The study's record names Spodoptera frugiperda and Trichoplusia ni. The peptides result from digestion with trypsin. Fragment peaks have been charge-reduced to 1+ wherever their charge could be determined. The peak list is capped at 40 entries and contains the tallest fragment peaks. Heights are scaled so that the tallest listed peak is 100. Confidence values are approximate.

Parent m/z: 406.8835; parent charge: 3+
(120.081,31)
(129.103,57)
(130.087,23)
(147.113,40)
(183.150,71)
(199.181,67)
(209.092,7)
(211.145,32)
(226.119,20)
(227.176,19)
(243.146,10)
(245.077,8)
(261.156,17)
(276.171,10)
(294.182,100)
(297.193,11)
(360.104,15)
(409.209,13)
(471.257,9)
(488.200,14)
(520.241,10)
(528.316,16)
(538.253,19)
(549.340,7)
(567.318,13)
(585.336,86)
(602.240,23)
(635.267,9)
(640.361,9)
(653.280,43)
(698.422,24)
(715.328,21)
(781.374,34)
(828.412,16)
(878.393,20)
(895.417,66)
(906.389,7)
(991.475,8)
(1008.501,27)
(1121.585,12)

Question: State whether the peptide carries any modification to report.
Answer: No reportable modification.

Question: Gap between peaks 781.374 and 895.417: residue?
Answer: Measured gap 114.043 versus residue mass 114.043: a match to asparagine (N).

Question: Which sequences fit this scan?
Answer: PLLNKDEDFK
Confidence: confident

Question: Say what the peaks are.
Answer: immonium F = 120.081 | y1-H2O = 129.103 | y1-NH3 = 130.087 | y1 = 147.113 | a2 = 183.150 | LL-CO internal = 199.181 | b2 = 211.145 | LL internal = 227.176 | NK internal = 243.146 | DE internal = 245.077 | y2-H2O = 276.171 | y2 = 294.182 | DED internal = 360.104 | y3 = 409.209 | LNKD internal = 471.257 | KDED internal = 488.200 | y4-H2O = 520.241 | y4 = 538.253 | b5-NH3 = 549.340 | y5-H2O = 635.267 | y5 = 653.280 | y6 = 781.374 | y7-NH3 = 878.393 | y7 = 895.417 | y8-NH3 = 991.475 | y8 = 1008.501 | y9 = 1121.585

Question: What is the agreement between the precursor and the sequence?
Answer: Taking 406.8837 as the calculated m/z, the error equals -0.4 ppm.

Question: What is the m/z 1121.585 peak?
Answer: Identity of m/z 1121.585: y9 - the last 9 residues (LLNKDEDFK), charge 1+.

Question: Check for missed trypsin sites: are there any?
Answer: The chain stayed uncut after K5, which makes 1.